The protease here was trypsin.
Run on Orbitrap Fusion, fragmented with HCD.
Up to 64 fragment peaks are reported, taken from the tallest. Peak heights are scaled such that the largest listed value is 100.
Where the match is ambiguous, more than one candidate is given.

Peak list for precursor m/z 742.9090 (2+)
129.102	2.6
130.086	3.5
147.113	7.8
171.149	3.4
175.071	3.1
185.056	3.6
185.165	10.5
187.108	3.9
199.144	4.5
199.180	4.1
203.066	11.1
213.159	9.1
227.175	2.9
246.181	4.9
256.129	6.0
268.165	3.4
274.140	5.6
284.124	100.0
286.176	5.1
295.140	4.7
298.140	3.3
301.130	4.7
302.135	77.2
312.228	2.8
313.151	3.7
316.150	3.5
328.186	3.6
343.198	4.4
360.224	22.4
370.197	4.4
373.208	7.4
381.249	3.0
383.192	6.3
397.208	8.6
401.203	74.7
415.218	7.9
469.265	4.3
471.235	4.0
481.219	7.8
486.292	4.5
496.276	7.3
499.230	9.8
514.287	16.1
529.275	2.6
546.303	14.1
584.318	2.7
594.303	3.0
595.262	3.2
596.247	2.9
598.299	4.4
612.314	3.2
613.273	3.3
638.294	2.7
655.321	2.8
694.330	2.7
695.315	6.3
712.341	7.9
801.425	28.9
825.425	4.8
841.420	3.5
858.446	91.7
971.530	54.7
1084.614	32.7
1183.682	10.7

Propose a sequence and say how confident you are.
- DSVVILGGPTWNVK (99%)

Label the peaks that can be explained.
m/z 147.113: y1
m/z 246.181: y2
m/z 360.224: y3
m/z 546.303: y4
m/z 801.425: y7
m/z 858.446: y8
m/z 971.530: y9
m/z 1084.614: y10
m/z 1183.682: y11
m/z 203.066: b2
m/z 302.135: b3
m/z 401.203: b4
m/z 514.287: b5
m/z 129.102: y1-H2O
m/z 130.086: y1-NH3
m/z 343.198: y3-NH3
m/z 529.275: y4-NH3
m/z 841.420: y8-NH3
m/z 185.056: b2-H2O
m/z 284.124: b3-H2O
m/z 383.192: b4-H2O
m/z 496.276: b5-H2O
m/z 175.071: a2
m/z 274.140: a3
m/z 373.208: a4
m/z 486.292: a5
m/z 171.149: int. VV-CO
m/z 185.165: int. VI-CO
m/z 187.108: int. SV
m/z 199.144: int. VV
m/z 199.180: int. IL-CO
m/z 213.159: int. VI
m/z 227.175: int. IL
m/z 256.129: int. GPT
m/z 268.165: int. SVV-H2O
m/z 286.176: int. SVV
m/z 301.130: int. WN
m/z 312.228: int. VVI
m/z 313.151: int. GGPT
m/z 499.230: int. PTWN
m/z 598.299: int. PTWNV

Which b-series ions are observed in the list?
b2, b3, b4 and b5.

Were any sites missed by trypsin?
There are none.